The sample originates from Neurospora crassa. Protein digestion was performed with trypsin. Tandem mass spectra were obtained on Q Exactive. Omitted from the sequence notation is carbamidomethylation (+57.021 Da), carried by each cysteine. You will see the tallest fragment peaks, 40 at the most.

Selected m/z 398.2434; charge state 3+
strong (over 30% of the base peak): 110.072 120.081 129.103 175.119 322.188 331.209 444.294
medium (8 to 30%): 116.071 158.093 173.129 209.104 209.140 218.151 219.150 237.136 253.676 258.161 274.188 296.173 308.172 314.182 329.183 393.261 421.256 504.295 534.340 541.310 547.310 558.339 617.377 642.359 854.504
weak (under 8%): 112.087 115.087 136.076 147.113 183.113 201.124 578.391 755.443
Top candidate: LAHVLTNLGVR (99%)
Modifications: none; Calculated mass: 1191.7088 Da; Error: -0.4 ppm; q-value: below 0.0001; Organism: Neurospora crassa
Matched peaks: Imm-H = 110.072 | Imm-R-NH3 = 112.087 | y1-NH3 = 158.093 | y1 = 175.119 | AH internal = 209.104 | HV-CO internal = 209.140 | HV internal = 237.136 | y2 = 274.188 | AHV internal = 308.172 | y3-NH3 = 314.182 | b3 = 322.188 | LTN internal = 329.183 | y3 = 331.209 | a4 = 393.261 | b4 = 421.256 | y4 = 444.294 | b5 = 534.340 | y5-NH3 = 541.310 | y5 = 558.339 | b6-H2O = 617.377 | y6-NH3 = 642.359 | y7-NH3 = 755.443 | y8-NH3 = 854.504